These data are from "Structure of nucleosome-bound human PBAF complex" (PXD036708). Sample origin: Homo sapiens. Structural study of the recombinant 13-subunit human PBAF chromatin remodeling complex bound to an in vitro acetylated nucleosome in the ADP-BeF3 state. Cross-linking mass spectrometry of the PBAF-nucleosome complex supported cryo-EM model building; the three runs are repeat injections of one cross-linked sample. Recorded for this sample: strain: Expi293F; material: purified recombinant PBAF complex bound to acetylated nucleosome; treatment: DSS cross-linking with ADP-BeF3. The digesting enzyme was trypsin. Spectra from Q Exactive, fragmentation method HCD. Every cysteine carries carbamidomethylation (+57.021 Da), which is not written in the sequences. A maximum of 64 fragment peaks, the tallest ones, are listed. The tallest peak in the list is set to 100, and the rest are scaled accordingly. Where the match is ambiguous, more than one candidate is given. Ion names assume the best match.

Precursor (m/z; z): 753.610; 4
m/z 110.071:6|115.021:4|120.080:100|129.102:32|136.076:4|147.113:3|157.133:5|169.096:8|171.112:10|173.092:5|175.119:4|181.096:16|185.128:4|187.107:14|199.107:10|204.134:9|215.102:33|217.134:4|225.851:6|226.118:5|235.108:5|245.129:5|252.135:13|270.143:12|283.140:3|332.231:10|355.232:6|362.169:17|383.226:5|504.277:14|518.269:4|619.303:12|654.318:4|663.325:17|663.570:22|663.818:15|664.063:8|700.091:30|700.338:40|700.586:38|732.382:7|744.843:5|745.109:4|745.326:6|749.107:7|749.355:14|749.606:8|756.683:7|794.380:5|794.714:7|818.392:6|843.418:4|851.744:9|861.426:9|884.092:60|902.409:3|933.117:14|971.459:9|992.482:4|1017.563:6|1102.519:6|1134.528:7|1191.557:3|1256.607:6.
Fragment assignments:
147.113 → y1
204.134 → y2
332.231 → y3
504.277 → y5
619.303 → y6
732.382 → y7
861.426 → y8
992.482 → y9
1134.528 → y21++
756.683 → y21+++
794.380 → y22+++
851.744 → y24+++
884.092 → y25+++
663.325 → y25++++
933.117 → y26+++
700.091 → y26++++
971.459 → y27+++
215.102 → b2
362.169 → b3
129.102 → y1-H2O
843.418 → y8-H2O
1102.519 → y21-CH4SO++
187.107 → a2
749.107 → parent-H2O++++
749.355 → parent-NH3++++
157.133 → int AI-CO
171.112 → int IG
173.092 → int TA
181.096 → int PT-H2O
185.128 → int AI
199.107 → int PT
217.134 → int FP-CO
245.129 → int FP
252.135 → int PTA-H2O
270.143 → int PTA
383.226 → int PTAI
120.080 → immonium F
663.570 → y25++++ M+1
663.818 → y25++++ M+2
664.063 → y25++++ M+3
700.338 → y26++++ M+1
700.586 → y26++++ M+2
749.606 → parent-NH3++++ M+1
794.714 → y22+++ M+1
Peptide call: VDFPTAIGM(ox)VVERDDGSTLMEIDGDKGK (moderate, 75%) / VDFPTAIGMVVERDDGSTLM(ox)EIDGDKGK (very low, 25%)
Source protein: Actin-like protein 6A (ACTL6A, O96019) | Location: 35-62 | Taxon: Homo sapiens | Precursor neutral mass: 3010.411 Da